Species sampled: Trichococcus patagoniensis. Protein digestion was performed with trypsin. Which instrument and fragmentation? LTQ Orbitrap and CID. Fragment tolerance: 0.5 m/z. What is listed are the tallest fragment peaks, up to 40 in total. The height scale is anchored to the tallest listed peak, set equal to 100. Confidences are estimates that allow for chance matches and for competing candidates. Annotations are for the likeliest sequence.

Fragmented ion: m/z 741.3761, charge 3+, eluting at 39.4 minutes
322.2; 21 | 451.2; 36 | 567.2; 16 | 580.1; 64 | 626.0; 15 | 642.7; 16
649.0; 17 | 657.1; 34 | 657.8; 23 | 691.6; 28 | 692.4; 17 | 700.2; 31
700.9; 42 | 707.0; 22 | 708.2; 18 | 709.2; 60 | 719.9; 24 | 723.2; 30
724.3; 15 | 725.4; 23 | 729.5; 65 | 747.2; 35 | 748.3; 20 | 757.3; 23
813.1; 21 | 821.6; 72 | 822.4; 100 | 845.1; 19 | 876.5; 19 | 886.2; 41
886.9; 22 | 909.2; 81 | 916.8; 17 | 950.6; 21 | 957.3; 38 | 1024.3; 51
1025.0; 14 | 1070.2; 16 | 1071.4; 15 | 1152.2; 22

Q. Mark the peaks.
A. 322.2 (y2 +M(+15.99)R) | 451.2 (y3 +E) | 580.1 (y4 +E) | 709.2 (y5 +E) | 822.4 (y6 +L) | 909.2 (y7 +S) | 1152.2 (y9 +NE) | 747.2 (b7) | 957.3 (b9 +PL) | 657.1 (b12++ +LNE) | 700.9 (b13++ +S) | 757.3 (b14++ +L) | 821.6 (b15++ +E) | 886.2 (b16++ +E) | 1024.3 (b18++ +EM(+15.99)) | 813.1 (b15-H2O++) | 748.3 (b7 isotope)

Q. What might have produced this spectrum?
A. GFATKELPLLNESLEEEM(+15.99)R
Match confidence: 0.99

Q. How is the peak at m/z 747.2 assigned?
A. m/z 747.2 is labelled b7, which refers to the first 7 residues (GFATKEL), charge 1+.

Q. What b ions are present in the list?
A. b7, b9, b12, b13, b14, b15, b16 and b18.

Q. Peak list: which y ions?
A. y2, y3, y4, y5, y6, y7 and y9.